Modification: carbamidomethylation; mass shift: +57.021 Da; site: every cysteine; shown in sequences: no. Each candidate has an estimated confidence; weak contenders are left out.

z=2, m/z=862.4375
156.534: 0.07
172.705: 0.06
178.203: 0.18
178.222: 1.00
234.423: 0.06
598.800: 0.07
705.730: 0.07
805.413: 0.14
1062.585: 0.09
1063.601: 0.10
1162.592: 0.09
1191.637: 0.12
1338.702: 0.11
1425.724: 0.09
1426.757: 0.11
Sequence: NPSSFEGK[GG]GPLSYVK (moderate, 80%); else NPSSFEGKGPLSYVK[GG] (very weak, 10%)
Fragment ions for the first candidate: 1062.585 is y9, 1191.637 is y10 +E, 1338.702 is y11 +F, 1425.724 is y12 +S, 805.413 is y14^2 +PS

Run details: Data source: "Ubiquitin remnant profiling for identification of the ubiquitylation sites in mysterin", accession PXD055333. Organism of origin: Homo sapiens. The sample: strain: HEK293T; material: cells; genotype: mysterin RZ finger mutant (H4509A) overexpression; extract: K-ε-GG ubiquitin remnant peptide enrichment. Protease for the digest: trypsin. Instrument = Orbitrap Fusion Lumos; fragmentation = HCD.